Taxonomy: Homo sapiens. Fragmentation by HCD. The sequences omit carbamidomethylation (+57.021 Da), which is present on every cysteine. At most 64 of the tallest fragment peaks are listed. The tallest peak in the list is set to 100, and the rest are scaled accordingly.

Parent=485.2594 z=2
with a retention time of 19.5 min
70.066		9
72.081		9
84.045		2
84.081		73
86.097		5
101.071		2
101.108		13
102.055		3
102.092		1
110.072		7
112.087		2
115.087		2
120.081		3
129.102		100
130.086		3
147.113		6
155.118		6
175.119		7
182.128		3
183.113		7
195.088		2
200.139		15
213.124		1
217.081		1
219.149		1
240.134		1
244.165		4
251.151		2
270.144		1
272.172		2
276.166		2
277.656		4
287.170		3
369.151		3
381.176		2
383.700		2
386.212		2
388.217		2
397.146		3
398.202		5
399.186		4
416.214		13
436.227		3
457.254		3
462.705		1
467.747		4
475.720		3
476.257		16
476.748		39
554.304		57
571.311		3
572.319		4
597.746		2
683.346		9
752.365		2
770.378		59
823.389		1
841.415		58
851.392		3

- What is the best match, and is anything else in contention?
  KASEPAGGPR
ID confidence: very strong, 99%
Alternative assignments: none in contention

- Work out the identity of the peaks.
  70.07 is imm. P, 84.05 is imm. E-H2O, 84.08 is imm. K-NH3, 101.11 is a1, 102.06 is imm. E, 112.09 is imm. R-NH3, 175.12 is y1, 182.13 is b2-H2O, 183.11 is b2-NH3, 200.14 is b2, 217.08 is internal SE, 270.14 is b3-NH3, 272.17 is y2, 277.66 is y6(2+), 287.17 is b3, 386.21 is y4, 388.22 is a4, 398.20 is b9(2+), 399.19 is b4-NH3, 416.21 is b4, 457.25 is y5, 476.26 is precursor-H2O(2+), 476.75 is precursor-NH3(2+), 554.30 is y6, 683.35 is y7, 752.37 is y8-H2O, 770.38 is y8, 841.42 is y9

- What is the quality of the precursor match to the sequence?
  The m/z calculates to 485.2592, so the error is +0.3 ppm.

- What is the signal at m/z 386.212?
  The annotation at m/z 386.212 is y4, which stands for the last 4 residues (GGPR), charge 1+.

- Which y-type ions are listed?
  y1, y2, y4, y5, y6, y7, y8 and y9.

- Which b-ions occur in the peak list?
  b2, b3, b4 and b9.